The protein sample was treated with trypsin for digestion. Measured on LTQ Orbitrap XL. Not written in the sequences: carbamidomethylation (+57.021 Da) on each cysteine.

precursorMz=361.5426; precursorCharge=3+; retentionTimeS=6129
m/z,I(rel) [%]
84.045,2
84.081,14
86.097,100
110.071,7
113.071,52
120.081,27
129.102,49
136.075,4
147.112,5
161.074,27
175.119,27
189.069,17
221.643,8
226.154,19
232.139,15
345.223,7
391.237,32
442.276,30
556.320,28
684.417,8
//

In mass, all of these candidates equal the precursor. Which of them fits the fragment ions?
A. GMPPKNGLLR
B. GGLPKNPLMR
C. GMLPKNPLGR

C (GMLPKNPLGR). Ion types: b and y; matched: 2 for A, 1 for B and 9 for C.

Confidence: 99%
Peak labels:
  175.119 y1 +R
  232.139 y2 +G
  345.223 y3 +L
  442.276 y4 +P
  221.643 y4^2
  556.320 y5 +N
  684.417 y6 +K
  391.237 y7^2 +P
  189.069 b2 +GM
  161.074 a2
  226.154 internal PK
  84.081 Imm-K-NH3
  86.097 Imm-L/I